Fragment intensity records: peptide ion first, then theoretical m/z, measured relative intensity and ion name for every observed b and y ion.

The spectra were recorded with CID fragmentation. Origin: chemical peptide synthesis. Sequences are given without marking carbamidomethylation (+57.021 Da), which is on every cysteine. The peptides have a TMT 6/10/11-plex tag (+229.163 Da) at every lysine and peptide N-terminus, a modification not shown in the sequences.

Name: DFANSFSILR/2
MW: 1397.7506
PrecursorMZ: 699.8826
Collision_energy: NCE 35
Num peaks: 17
288.203 3 y2
345.197 70 b1
401.287 7 y3
488.319 11 y4
492.266 34 b2
563.303 32 b3
635.388 13 y5
677.346 53 b4
722.420 22 y6
764.378 38 b5
836.462 30 y7
907.500 49 y8
911.446 25 b6
998.478 61 b7
1054.568 100 y9
1111.562 42 b8
1224.646 48 b9

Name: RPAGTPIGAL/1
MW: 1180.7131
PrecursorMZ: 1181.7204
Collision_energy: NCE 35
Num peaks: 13
386.271 39 b1
470.297 24 y5
483.324 3 b2
554.361 8 b3
571.345 3 y6
611.383 12 b4
628.366 2 y7
712.430 15 b5
796.456 75 y9
809.483 4 b6
922.567 16 b7
979.589 28 b8
1050.626 100 b9

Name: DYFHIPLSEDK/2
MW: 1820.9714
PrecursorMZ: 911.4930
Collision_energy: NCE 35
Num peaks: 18
345.197 7 b1
376.276 23 y1
491.303 6 y2
508.260 10 b2
620.345 3 y3
655.329 22 b3
707.377 10 y4
739.398 1 y10++
792.388 100 b4
820.461 4 y5
917.514 56 y6
1030.598 17 y7
1115.609 2 b7
1167.657 11 y8
1314.725 5 y9
1331.683 2 b9
1446.710 11 b10
1477.789 4 y10

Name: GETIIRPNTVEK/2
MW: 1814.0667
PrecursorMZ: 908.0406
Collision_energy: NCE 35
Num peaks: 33
287.192 4 b1
376.276 46 y1
416.234 18 b2
450.279 1 b6++
458.769 2 y6++
498.806 4 b7++
505.318 23 y2
517.282 22 b3
536.819 4 y7++
555.827 1 b8++
593.361 4 y8++
604.387 10 y3
606.351 4 b9++
630.366 37 b4
649.903 9 y9++
655.885 7 b10++
700.427 100 y10++
705.434 13 y4
720.406 44 b11++
743.450 32 b5
764.948 7 y11++
819.477 7 y5
916.530 60 y6
996.604 2 b7
1072.631 13 y7
1110.647 5 b8
1185.715 11 y8
1211.695 4 b9
1298.799 6 y9
1310.763 11 b10
1399.847 15 y10
1439.806 44 b11
1528.890 2 y11

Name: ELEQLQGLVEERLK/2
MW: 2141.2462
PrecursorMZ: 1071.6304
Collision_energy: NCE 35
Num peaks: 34
359.213 26 b1
376.276 15 y1
472.297 25 b2
489.360 12 y2
586.864 2 y8++
601.339 61 b3
645.461 46 y3
650.893 2 y9++
707.435 5 y10++
729.398 72 b4
771.464 27 y11++
774.503 100 y4
827.454 15 b12++
835.986 5 y12++
842.482 52 b5
883.996 9 b13++
892.528 69 y13++
903.546 37 y5
970.541 60 b6
1002.615 34 y6
1027.562 32 b7
1115.699 14 y7
1140.646 41 b8
1172.720 75 y8
1239.715 34 b9
1300.779 47 y9
1368.757 51 b10
1413.863 42 y10
1497.800 24 b11
1541.921 39 y11
1653.901 12 b12
1670.964 22 y12
1766.985 13 b13
1784.048 21 y13

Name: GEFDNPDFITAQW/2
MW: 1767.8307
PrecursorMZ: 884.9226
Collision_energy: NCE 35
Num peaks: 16
333.156 58 y2
404.193 15 y3
416.234 8 b2
505.241 65 y4
563.303 8 b3
618.325 31 y5
678.330 19 b4
765.393 12 y6
792.373 85 b5
977.473 27 y8
1004.452 31 b7
1091.516 4 y9
1151.521 50 b8
1264.605 100 b9
1365.652 19 b10
1436.690 38 b11